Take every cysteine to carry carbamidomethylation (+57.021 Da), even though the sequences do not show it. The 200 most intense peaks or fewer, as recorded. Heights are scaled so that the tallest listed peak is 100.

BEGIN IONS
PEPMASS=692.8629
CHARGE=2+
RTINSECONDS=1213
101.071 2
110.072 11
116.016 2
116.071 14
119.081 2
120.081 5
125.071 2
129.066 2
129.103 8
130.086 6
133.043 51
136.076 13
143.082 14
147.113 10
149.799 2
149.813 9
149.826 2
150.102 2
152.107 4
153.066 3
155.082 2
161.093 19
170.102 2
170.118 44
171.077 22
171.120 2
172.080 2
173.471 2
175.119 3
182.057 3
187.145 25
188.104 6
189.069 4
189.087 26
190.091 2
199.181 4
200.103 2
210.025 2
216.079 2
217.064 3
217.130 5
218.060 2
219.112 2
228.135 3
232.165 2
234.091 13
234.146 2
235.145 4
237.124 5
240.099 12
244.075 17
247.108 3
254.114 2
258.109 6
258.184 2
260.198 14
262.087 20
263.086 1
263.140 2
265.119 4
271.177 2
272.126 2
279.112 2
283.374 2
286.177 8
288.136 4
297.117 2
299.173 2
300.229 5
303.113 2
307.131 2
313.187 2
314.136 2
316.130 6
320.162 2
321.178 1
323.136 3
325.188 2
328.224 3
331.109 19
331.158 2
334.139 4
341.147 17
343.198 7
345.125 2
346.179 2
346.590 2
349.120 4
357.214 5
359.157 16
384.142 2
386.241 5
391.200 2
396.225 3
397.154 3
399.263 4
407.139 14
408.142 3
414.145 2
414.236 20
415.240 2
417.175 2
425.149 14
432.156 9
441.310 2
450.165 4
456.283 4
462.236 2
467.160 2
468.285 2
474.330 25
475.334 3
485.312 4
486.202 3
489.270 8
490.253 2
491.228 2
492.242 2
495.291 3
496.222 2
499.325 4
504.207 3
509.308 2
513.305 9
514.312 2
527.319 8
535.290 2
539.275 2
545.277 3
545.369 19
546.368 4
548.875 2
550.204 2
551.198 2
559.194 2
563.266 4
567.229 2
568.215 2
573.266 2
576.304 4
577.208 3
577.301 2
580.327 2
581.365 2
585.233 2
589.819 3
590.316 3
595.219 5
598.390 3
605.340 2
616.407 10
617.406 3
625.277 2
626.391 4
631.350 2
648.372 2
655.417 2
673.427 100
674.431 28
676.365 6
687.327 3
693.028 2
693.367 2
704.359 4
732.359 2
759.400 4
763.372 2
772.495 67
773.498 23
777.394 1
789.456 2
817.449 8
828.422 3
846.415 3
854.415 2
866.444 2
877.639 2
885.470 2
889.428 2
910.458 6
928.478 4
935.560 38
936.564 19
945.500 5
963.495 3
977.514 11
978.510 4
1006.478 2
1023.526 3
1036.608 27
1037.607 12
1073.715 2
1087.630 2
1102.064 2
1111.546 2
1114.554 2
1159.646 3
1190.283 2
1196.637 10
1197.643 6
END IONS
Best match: STCTYVGAAK[hydroxyisobutyryl]LK
Confidence: probable
Also possible: nothing close
Molecular formula: C60H101N15O20S
Precursor mass error: +3.2 ppm
Matched intensity: 61%
Cleavages seen: 10 of 11
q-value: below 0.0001
Measured neutral mass: 1383.711 Da
Order taken from the database: S1-T2
Fragment assignments: y1 147.113 | y2 260.198 | y3 474.330 | y4 545.369 | y5 616.407 | y6 673.427 | y7 772.495 | y8 935.560 | y8++ 468.285 | y9 1036.608 | y10 1196.637 | b2 189.087 | b3 349.120 | b4 450.165 | b10++ 563.266 | y1-H2O 129.103 | y1-NH3 130.086 | y10-H2O++ 589.819 | b2-H2O 171.077 | b3-H2O 331.109 | b4-H2O 432.156 | b5-H2O 595.219 | a2 161.093 | internal GA-CO 101.071 | internal GA 129.066 | internal AA 143.082 | internal GAA 200.103 | internal VGA 228.135 | internal TC-CO 234.091 | internal YV-CO 235.145 | internal TY-CO 237.124 | internal TC-H2O 244.075 | internal TY-H2O 247.108 | internal AK[hydroxyisobutyryl]-CO 258.184 | internal TC 262.087 | internal YV 263.140 | internal TY 265.119 | internal AK[hydroxyisobutyryl] 286.177 | internal VGAA 299.173 | internal K[hydroxyisobutyryl]L-CO 300.229 | internal YVG 320.162 | internal K[hydroxyisobutyryl]L 328.224 | internal AAK[hydroxyisobutyryl] 357.214 | internal YVGA 391.200 | internal AK[hydroxyisobutyryl]L 399.263 | internal CTY-H2O 407.139 | internal GAAK[hydroxyisobutyryl] 414.236 | internal CTY 425.149 | imm. C(cam) 133.043 | imm. Y 136.076 | b2-H2O iso1 172.080 | b2 iso1 190.091 | internal CTY-H2O iso1 408.142 | internal GAAK[hydroxyisobutyryl] iso1 415.240 | y3 iso1 475.334 | y4 iso1 546.368 | y10-H2O++ iso1 590.316 | y5 iso1 617.406 | y6 iso1 674.431 | y7 iso1 773.498 | y8 iso1 936.564 | y9 iso1 1037.607 | y10 iso1 1197.643

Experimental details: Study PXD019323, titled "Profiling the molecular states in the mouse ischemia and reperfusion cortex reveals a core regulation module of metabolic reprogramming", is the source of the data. This sample is of Mus musculus origin. Enzyme: trypsin. Acquired on Q Exactive Plus with HCD.